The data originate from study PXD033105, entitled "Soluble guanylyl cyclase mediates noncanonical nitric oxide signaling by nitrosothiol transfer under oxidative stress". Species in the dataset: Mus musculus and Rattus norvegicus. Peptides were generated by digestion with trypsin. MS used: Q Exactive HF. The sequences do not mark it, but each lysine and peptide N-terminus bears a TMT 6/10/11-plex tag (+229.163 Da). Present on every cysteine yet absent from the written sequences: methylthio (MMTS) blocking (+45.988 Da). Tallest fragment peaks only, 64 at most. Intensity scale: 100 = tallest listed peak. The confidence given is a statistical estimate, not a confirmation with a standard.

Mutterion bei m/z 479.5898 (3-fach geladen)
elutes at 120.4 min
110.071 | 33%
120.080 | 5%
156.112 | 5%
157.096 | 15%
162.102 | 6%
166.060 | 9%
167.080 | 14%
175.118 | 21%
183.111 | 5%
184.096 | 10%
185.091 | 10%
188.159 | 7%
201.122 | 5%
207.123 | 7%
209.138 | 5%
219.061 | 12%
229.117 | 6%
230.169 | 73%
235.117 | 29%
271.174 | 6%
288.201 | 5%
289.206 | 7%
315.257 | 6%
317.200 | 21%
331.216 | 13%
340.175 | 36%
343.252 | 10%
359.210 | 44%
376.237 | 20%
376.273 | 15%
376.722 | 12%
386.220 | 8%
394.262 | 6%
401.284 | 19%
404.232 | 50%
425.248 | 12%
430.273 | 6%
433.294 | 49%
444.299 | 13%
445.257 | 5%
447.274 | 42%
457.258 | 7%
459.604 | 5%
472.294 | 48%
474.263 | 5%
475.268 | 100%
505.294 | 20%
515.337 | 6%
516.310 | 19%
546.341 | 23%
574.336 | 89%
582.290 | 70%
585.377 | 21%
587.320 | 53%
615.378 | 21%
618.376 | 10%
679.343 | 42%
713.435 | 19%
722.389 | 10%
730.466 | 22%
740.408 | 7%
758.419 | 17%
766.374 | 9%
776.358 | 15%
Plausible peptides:
- SSAVPSPCGK: 99%
Mods: only the fixed ones
Theoretical neutral mass: 1435.7569 Da
Precursor error: -6.5 ppm
Intensity explained: 55%
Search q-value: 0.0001
Organism: Rattus norvegicus
Precursor neutral mass: 1435.748 Da
What each peak is:
- 157.096: int. PS-CO
- 167.080: int. PS-H2O
- 185.091: int. PS
- 230.169: whole tag
- 289.206: a1+
- 317.200: b1+
- 340.175: y4++
- 376.237: a2+
- 376.273: y1+
- 386.220: b2-H2O+
- 404.232: b2+
- 433.294: y2+
- 447.274: a3+
- 457.258: b3-H2O+
- 475.268: b3+
- 546.341: a4+
- 574.336: b4+
- 582.290: y3+
- 679.343: y4+
- 740.408: b6-H2O+
- 758.419: b6+
- 766.374: y5+
Probably mixed in: LEDPHVDIIR (3+), giving y1+ 175.118, y2+ 288.201, y3+ 401.284, b2+ 472.294, y4+ 516.310, b3+ 587.320, y5+ 615.378